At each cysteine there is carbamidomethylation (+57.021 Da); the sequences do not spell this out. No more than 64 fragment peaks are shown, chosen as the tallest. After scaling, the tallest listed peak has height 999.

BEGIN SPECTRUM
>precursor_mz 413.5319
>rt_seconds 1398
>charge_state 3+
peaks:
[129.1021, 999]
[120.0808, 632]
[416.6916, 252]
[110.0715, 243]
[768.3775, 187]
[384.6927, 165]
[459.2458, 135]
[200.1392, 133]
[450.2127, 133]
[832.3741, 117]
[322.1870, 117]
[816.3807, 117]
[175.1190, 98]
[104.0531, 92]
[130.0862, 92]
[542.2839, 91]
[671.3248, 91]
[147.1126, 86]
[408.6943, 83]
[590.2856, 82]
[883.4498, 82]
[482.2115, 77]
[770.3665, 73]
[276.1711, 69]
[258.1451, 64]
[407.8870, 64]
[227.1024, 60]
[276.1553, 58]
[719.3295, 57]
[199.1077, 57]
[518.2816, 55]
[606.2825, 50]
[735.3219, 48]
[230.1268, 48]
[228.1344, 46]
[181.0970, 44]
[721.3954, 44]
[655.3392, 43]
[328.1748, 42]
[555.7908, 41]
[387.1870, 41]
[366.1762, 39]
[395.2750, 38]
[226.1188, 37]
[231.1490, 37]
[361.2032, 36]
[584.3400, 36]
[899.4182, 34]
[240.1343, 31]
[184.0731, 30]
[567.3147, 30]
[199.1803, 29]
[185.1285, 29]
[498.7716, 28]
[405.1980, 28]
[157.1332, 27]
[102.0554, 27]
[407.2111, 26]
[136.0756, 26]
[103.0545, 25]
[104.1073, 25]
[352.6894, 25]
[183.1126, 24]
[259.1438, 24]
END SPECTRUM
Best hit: FKMPEM[Oxidation]HFR - likely; FKM[Oxidation]PEMHFR - unlikely
The peaks do not settle the modification site.
Neutral mass: 1237.574 Da
Ion assignments (first sequence): 102.0554 imm(E) | 104.0531 imm(M) | 110.0715 imm(H) | 120.0808 imm(F) | 175.1190 y1 | 230.1268 y3++ | 259.1438 b2-NH3 | 276.1711 b2 | 322.1870 y2 | 384.6927 y6-CH4SO++ | 407.2111 b3 | 416.6916 y6++ | 450.2127 y7-CH4SO++ | 459.2458 y3 | 482.2115 y7++ | 542.2839 y4-CH4SO | 606.2825 y4 | 671.3248 y5-CH4SO | 735.3219 y5 | 768.3775 y6-CH4SO | 832.3741 y6 | 899.4182 y7-CH4SO

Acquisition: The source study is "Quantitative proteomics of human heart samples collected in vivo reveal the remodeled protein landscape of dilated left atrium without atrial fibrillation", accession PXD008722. The sample material stems from Homo sapiens. Sample details: material: right atrium biopsy; clinical group: mitral valve regurgitation; fraction: 5. Digest: trypsin. Spectra were recorded on Q Exactive using HCD fragmentation.